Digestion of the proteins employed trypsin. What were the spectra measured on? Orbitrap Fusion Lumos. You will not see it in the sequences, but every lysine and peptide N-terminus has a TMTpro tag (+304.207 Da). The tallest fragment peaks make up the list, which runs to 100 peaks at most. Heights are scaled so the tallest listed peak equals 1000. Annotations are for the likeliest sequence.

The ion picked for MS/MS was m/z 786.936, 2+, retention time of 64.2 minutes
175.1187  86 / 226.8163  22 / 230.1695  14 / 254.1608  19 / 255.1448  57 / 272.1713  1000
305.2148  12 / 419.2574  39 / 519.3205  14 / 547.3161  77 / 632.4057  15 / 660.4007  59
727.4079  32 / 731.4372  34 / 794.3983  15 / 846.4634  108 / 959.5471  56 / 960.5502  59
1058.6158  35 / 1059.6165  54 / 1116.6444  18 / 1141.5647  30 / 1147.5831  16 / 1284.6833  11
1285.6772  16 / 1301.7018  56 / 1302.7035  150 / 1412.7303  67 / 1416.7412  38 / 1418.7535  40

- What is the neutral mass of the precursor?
  1571.857 Da, which is the difference m/z − 1.00728 multiplied by 2.

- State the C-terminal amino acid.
  R = arginine.

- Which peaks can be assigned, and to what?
  175.1187 (y1), 272.1713 (y2), 727.4079 (y7), 419.2574 (b1), 547.3161 (b2), 660.4007 (b3), 731.4372 (b4), 846.4634 (b5), 959.5471 (b6), 1058.6158 (b7), 1301.7018 (b10), 254.1608 (y2-H2O), 255.1448 (y2-NH3), 1284.6833 (b10-NH3), 519.3205 (a2), 632.4057 (a3), 305.2148 (whole tag), 960.5502 (b6 isotope), 1285.6772 (b10-NH3 isotope)

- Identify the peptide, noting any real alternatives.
  NQIADLVGADPR
Chance of being right: 0.99